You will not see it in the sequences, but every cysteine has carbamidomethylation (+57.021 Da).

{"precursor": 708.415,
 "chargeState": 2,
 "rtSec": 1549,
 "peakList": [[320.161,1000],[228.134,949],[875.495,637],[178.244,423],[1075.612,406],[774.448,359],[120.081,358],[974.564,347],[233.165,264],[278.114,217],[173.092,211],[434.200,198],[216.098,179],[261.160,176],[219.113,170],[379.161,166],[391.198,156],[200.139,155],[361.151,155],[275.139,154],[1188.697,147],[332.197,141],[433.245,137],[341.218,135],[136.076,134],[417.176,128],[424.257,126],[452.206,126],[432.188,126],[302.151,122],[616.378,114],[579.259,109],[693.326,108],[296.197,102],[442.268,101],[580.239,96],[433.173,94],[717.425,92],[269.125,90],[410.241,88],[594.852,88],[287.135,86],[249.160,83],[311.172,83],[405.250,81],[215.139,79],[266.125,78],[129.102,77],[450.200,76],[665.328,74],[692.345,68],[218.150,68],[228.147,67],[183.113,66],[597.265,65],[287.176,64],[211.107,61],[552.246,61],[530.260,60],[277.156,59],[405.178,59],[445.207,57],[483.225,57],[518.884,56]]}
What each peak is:
ion	m/z
b2	228.13
y9	875.50
y11	1075.61
y8	774.45
y10	974.56
GTG internal	216.10
a2	200.14
y12	1188.70
b3	341.22
b4-H2O	424.26
y6	616.38
b4	442.27
y7	717.43
y12++	594.85
y1-H2O	129.10
y2	218.15
b2-NH3	211.11
Likeliest peptide: INITVTGTGVNKAK, 0.99
PTMs: none; Molecular formula: C61H110N18O20; Calculated monoisotopic mass: 1414.8144 Da; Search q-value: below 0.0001; Source protein: Uncharacterized protein (PI172_0346, A0AAD1F6D8); Residues the ladder does not order: I1-N2, G9-K12, A13-K14

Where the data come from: The material is from Prevotella intermedia ATCC 25611 = DSM 20706. Sample details: strain: ATCC 25611. Proteolysis was carried out with trypsin. Acquisition instrument: Orbitrap Fusion Lumos.